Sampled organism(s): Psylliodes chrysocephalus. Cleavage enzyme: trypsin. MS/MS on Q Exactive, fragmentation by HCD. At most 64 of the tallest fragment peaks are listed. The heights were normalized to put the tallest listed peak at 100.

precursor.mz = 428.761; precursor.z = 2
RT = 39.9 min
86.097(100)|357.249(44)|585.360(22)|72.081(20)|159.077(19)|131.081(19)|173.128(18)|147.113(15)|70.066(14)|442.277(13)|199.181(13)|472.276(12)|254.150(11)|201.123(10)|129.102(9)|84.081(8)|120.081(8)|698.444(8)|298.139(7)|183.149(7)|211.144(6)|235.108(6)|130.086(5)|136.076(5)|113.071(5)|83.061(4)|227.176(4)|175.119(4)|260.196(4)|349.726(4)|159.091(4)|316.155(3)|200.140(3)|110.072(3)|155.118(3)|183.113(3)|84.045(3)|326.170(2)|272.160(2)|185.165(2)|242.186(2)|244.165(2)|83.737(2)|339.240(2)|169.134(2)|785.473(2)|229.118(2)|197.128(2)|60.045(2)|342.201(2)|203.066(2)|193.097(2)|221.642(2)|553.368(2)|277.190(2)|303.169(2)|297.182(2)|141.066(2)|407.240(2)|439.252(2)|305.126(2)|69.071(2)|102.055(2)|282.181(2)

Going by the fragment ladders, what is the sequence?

A precursor at m/z 428.761 with charge 2+ means a neutral mass of 855.507 Da.

y ions: C-terminus first, starting mass water plus a proton (19.018):
y1 147.113: +128.095 = K
y2 260.196: +113.083 = L/I
y3 357.249: +97.053 = P
y4 472.276: +115.027 = D
y5 585.360: +113.084 = L/I
y6 698.444: +113.084 = L/I
y7 785.473: +87.029 = S
What is left from the last y ion to MH+: 71.04 = A

Start at 1.007 (a proton) and follow the b series from the N-terminus:
b2 159.077: +158.070 = tentatively A + S, or G + T, order unknown
b3 272.160: +113.083 = L/I

The matched peptide reads ASILDPLK and has a calculated mass of 855.507 Da. The steps do not tell L from I, so the letters chosen there are not shown by the ladders.

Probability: 0.99
Peak annotations:
147.113: y1
260.196: y2
357.249: y3
472.276: y4
585.360: y5
698.444: y6
349.726: y6^2
785.473: y7
159.077: b2
272.160: b3
129.102: y1-H2O
130.086: y1-NH3
242.186: y2-H2O
339.240: y3-H2O
141.066: b2-H2O
254.150: b3-H2O
131.081: a2
244.165: a3
173.128: int SI-CO
183.113: int SI-H2O
183.149: int PL-CO
199.181: int IL-CO
201.123: int SI
211.144: int PL
227.176: int IL
229.118: int LD
326.170: int LDP
342.201: int ILD
439.252: int ILDP
60.045: imm(S)
70.066: imm(P)
84.081: imm(K-NH3)
86.097: imm(L/I)